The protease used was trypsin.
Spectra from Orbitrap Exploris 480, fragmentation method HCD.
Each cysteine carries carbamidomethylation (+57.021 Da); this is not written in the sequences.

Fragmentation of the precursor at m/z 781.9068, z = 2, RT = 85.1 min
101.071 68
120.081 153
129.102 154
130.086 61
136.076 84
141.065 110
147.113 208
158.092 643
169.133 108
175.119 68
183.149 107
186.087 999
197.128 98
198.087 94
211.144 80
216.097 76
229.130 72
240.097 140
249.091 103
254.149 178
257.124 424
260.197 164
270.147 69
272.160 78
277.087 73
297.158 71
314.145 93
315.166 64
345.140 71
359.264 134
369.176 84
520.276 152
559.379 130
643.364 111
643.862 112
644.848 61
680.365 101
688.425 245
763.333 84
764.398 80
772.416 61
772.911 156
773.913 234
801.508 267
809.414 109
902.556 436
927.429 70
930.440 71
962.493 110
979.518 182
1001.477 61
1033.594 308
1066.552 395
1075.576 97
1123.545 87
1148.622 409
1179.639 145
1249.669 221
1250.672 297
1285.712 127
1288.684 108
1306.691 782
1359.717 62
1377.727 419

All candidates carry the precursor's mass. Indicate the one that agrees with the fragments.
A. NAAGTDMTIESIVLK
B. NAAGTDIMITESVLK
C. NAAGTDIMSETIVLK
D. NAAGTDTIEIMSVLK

Option A.

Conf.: 0.99
Annotated peaks: 147.11 = y1 +K, 260.20 = y2 +L, 359.26 = y3 +V, 559.38 = y5 +SI, 688.43 = y6 +E, 801.51 = y7 +I, 902.56 = y8 +T, 1033.59 = y9 +M, 1148.62 = y10 +D, 1249.67 = y11 +T, 1306.69 = y12 +G, 1377.73 = y13 +A, 186.09 = b2 +NA, 257.12 = b3 +A, 314.15 = b4 +G, 129.10 = y1-H2O, 130.09 = y1-NH3, 1288.68 = y12-H2O, 644.85 = y12-H2O++, 1359.72 = y13-H2O, 680.37 = y13-H2O++, 240.10 = b3-NH3, 158.09 = a2, 229.13 = a3, 345.14 = internal AGTD, 1250.67 = y11 13C